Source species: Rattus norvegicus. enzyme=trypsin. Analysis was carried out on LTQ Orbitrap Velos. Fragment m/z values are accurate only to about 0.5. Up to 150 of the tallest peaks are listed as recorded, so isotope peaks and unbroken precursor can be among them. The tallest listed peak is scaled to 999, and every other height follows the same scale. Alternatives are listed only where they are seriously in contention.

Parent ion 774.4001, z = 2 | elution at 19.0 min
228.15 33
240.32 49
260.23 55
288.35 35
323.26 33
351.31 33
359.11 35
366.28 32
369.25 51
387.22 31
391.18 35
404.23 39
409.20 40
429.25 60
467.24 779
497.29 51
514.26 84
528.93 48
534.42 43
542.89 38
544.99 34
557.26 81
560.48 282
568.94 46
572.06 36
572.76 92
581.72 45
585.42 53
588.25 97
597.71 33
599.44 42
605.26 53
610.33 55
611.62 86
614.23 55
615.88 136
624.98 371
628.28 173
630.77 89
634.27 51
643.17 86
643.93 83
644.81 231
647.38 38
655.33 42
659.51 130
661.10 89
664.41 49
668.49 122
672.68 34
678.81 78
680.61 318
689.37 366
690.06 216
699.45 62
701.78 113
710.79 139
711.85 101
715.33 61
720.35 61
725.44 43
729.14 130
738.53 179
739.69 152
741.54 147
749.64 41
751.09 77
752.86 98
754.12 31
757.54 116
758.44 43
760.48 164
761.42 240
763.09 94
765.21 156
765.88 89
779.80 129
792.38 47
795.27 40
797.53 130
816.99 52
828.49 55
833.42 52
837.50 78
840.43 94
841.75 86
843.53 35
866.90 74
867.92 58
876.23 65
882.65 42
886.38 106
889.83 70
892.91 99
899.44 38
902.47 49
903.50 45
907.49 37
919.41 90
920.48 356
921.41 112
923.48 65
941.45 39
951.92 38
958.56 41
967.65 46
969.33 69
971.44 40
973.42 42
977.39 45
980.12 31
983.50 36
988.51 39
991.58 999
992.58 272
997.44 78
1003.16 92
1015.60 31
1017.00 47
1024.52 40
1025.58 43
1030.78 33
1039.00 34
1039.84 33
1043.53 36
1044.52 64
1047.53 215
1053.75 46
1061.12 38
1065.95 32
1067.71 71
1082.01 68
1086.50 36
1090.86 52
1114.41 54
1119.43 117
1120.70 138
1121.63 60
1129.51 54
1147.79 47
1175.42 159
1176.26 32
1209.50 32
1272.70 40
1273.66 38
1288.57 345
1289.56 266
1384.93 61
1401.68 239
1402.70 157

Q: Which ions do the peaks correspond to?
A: 260.23 = y2; 760.48 = y6; 920.48 = y7; 991.58 = y8; 560.48 = y9^2; 624.98 = y10^2; 689.37 = y11^2; 429.25 = b4; 557.26 = b5; 628.28 = b6; 1175.42 = b10; 588.25 = b10^2; 1288.57 = b11; 644.81 = b11^2; 1401.68 = b12; 680.61 = y11-H2O^2; 610.33 = b6-H2O; 1044.52 = b9-H2O; 921.41 = y7 iso1; 992.58 = y8 iso1; 1176.26 = b10 iso1; 1289.56 = b11 iso1; 1402.70 = b12 iso1

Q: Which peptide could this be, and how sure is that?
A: AVEEKAC[+57.0215]NC[+57.0215]LLLK
Confidence: 99%
Close rivals: none close

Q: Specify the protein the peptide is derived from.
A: Gamma-enolase (Eno2, P07323), residues 331 to 343.

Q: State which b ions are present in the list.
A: b4, b5, b6, b10, b11 and b12.

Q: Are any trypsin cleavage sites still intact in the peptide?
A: 1, C-terminal to K5.

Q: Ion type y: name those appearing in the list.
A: y2, y6, y7, y8, y9, y10 and y11.